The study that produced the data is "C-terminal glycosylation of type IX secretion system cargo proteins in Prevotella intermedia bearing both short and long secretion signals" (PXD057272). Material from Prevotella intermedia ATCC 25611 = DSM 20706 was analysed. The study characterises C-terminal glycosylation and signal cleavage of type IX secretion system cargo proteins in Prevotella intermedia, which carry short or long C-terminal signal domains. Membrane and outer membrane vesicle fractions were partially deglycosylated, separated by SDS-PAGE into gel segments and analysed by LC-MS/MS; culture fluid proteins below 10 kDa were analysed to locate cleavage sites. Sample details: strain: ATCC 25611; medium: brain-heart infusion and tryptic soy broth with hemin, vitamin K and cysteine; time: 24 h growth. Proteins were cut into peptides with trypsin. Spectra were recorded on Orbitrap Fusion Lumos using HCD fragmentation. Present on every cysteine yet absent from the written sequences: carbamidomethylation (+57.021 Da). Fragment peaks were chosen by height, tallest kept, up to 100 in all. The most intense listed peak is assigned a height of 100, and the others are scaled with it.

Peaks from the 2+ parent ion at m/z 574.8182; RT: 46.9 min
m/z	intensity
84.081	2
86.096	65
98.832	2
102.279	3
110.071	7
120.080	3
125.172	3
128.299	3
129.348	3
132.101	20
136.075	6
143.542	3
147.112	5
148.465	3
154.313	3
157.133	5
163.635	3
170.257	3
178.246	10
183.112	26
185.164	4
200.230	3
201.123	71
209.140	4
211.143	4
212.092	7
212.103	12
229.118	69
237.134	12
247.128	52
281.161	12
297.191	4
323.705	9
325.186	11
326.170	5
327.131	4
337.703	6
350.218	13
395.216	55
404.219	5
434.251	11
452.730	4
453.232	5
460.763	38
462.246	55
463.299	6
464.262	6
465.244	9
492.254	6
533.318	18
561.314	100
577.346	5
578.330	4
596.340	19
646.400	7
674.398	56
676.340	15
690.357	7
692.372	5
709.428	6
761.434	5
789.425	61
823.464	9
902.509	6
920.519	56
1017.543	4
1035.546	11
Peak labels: [(132.101, "y1 +L"), (247.128, "y2 +D"), (596.340, "y5 +HVI"), (709.428, "y6 +I"), (823.464, "y7 +N"), (920.519, "y8 +P"), (460.763, "y8^2+"), (1035.546, "y9 +D"), (229.118, "b2 +ID"), (326.170, "b3 +P"), (690.357, "b6 +NIH"), (789.425, "b7 +V"), (395.216, "b7^2+"), (902.509, "b8 +I"), (1017.543, "b9 +D"), (578.330, "y5-18"), (201.123, "a2"), (761.434, "a7"), (209.140, "HV-28 internal"), (212.103, "PN internal"), (237.134, "HV internal"), (325.186, "PNI internal"), (327.131, "DPN internal"), (350.218, "IHV internal"), (462.246, "PNIH internal"), (463.299, "IHVI internal"), (464.262, "NIHV internal"), (465.244, "HVID internal"), (561.314, "PNIHV internal"), (674.398, "PNIHVI internal"), (86.096, "immonium L/I"), (110.071, "immonium H")]
Match: IDPNIHVIDL - 0.99
Elemental formula: C52H85N13O16
Calculated monoisotopic mass: 1147.6237 Da
Bonds covered: 9 of 9
Protein's organism: Prevotella intermedia
Measured neutral mass: 1147.622 Da
Order taken from the database: none